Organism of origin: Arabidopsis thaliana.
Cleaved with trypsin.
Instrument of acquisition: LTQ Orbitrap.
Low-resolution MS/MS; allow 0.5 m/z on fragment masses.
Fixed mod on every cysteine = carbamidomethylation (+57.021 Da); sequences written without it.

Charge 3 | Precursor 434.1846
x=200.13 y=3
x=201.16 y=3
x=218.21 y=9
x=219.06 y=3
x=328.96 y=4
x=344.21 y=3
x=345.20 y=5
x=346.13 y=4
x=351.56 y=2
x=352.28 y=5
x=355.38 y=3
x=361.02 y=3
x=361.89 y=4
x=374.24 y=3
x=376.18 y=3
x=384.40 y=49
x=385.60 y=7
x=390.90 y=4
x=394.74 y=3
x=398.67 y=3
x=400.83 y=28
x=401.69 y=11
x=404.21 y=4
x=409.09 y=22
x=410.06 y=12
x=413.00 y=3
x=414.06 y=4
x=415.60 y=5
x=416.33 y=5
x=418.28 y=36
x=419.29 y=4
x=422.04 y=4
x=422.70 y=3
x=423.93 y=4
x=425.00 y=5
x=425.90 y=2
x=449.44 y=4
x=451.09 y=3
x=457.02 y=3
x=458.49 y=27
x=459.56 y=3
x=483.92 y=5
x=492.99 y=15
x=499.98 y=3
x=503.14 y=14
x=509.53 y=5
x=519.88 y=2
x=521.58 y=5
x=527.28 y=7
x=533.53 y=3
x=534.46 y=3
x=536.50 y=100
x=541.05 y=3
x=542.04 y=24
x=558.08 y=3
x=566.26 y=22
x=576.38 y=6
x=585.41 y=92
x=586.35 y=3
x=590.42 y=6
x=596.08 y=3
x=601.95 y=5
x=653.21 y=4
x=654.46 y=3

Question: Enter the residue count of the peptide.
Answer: It contains 10 residues.

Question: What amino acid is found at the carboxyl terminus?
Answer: Lysine, K.

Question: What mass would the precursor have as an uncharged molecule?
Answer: 1299.532 Da = 3 × (m/z − 1.00728).

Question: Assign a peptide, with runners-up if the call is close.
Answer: MSS[+79.9663]PERWEAK (95%)

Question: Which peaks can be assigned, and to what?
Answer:
218.21  y2
384.40  b6²⁺
400.83  y6-H2O²⁺
458.49  y7²⁺
492.99  y8-H3PO4²⁺ or b8-H3PO4²⁺
536.50  y9-H3PO4²⁺
542.04  y8²⁺ or b8²⁺
585.41  y9²⁺

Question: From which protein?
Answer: Probable pre-mRNA-splicing factor ATP-dependent RNA helicase DEAH5 (At3g26560, Q38953), residues 345 to 354; number of other genes with the same peptide: 2.

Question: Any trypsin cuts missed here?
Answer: Missed sites: 1, after R6.

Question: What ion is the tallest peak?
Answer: m/z 536.50 = y9-H3PO4²⁺; the last 9 residues (SSPERWEAK), charge 2+ after loss of phosphoric acid.